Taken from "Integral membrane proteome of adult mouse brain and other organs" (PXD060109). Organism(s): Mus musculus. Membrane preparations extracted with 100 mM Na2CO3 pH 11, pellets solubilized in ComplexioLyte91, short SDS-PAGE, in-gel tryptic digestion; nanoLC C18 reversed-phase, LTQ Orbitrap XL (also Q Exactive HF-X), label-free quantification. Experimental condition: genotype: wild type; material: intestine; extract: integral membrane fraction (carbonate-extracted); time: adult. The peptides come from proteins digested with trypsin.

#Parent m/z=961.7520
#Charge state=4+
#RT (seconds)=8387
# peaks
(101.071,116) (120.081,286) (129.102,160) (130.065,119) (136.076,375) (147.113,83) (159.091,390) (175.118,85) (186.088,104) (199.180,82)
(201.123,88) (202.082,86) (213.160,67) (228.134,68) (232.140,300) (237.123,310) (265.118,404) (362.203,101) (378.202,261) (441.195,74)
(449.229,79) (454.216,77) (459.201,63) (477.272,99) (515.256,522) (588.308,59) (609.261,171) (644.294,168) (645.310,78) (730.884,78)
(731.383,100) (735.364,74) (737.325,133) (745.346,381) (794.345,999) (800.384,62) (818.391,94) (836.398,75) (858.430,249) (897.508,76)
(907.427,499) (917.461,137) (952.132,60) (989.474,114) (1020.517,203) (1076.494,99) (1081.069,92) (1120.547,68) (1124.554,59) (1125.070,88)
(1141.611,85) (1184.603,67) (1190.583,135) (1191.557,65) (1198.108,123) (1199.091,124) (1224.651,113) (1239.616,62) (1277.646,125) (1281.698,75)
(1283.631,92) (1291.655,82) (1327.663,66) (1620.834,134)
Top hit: TYIVEETVGQYLSSINLQGKPFVSGLLIGQC[Carbamidomethyl]SSQK (confidence 99%)
PTMs: carbamidomethylation on C31; Calculated monoisotopic mass: 3842.9764 Da; Matched intensity: 59%; Cleavages seen: 20 of 34; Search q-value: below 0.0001; Source protein: Protein odr-4 homolog (Odr4, Q4PJX1); Neutral mass: 3842.979 Da; Order not shown by the fragments: T1-Y2, V8-Q10, S13-I15, N16-K20, P21-V23, G25-L26, S33-Q34
Matched peaks:
147.11  y(1)
362.20  y(3)
449.23  y(4)
609.26  y(5)
737.33  y(6)
794.35  y(7)
907.43  y(8)
454.22  y(8)^2+
1020.52  y(9)
1277.65  y(12)
1620.83  y(15)
1081.07  y(20)^2+
1224.65  y(23)^2+
265.12  b(2)
378.20  b(3)
477.27  b(4)
735.36  b(6)
836.40  b(7)
1120.55  b(10)
1283.63  b(11)
1327.66  b(24)^2+
129.10  y(1)-H2O
588.31  b(5)-H2O
818.39  b(7)-H2O
917.46  b(8)-H2O
237.12  a(2)
186.09  int. GQ
201.12  int. TV
213.16  int. IV
228.13  int. IN
459.20  int. IGQC[Carbamidomethyl]
101.07  Q immonium
120.08  F immonium
136.08  Y immonium